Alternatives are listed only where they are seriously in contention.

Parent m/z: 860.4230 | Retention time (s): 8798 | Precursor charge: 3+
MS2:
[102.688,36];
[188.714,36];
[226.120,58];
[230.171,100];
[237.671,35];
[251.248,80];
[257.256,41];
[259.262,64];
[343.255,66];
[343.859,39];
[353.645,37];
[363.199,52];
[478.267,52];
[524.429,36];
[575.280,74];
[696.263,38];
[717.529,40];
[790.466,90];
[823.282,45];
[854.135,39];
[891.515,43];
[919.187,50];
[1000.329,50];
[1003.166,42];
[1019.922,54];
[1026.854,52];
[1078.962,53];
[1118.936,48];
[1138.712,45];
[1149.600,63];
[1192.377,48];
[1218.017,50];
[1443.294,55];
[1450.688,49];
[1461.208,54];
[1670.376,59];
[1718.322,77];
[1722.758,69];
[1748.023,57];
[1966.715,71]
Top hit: [+229.1629]-IYLGNTEEMGDPQVEVPDTSR
How sure: strong
Elemental formula: C107[13C]4H176N27[15N]O40S
Calculated monoisotopic mass: 2578.2424 Da
Mass error: +1.9 ppm
Intensity explained: 23%
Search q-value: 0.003
Source protein: CD80-like immunoglobulin C2-set domain-containing protein (MGAL_10B046992, A0A8B6GVE1)
Location: 185-205
Observed mass: 2578.247 Da
Residues whose order the peaks leave open: Y2-N5, M9-V16, P17-D18, T19-R21
Labelled peaks: 230.171 (intact tag), 343.255 (b_1), 363.199 (y_3), 575.280 (y_5), 790.466 (b_5), 891.515 (b_6), 1149.600 (b_8)

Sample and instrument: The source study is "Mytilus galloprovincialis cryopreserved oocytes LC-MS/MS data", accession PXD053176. The biological material was derived from Mytilus galloprovincialis. Sample conditions: material: oocytes; multiplexed conditions: seawater control, DMSO 1.5 M, ethylene glycol 1.5 M, each cryoprotectant with flash freezing or monitored slow freezing; fraction: 2. The digest was prepared with trypsin. Instrument of acquisition: LTQ Orbitrap Elite.